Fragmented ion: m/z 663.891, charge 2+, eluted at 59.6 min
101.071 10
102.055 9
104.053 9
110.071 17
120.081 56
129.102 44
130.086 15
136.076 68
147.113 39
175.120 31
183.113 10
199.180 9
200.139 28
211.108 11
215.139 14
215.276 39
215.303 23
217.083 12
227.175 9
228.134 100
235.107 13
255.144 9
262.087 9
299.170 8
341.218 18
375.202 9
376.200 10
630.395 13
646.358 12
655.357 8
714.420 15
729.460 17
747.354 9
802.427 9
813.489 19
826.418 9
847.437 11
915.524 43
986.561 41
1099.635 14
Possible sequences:
#1 LNLAGEVGNALKK [0.99]
PTMs: none | Elemental formula: C58H103N17O18 | Matched intensity: 46% | Stretches of unproven order: L1-N2, G5-E6, G8-K12
Labelled peaks:
m/z 102.055: E immonium
m/z 129.102: y1-18
m/z 130.086: y1-17
m/z 147.113: y1
m/z 200.139: a2
m/z 211.108: b2-17
m/z 228.134: b2
m/z 299.170: internal NLA
m/z 341.218: b3
m/z 630.395: y6
m/z 729.460: y7
m/z 915.524: y9
m/z 986.561: y10

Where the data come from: Protease for the digest: trypsin. Fragment spectra were generated by HCD and measured on Q Exactive HF-X.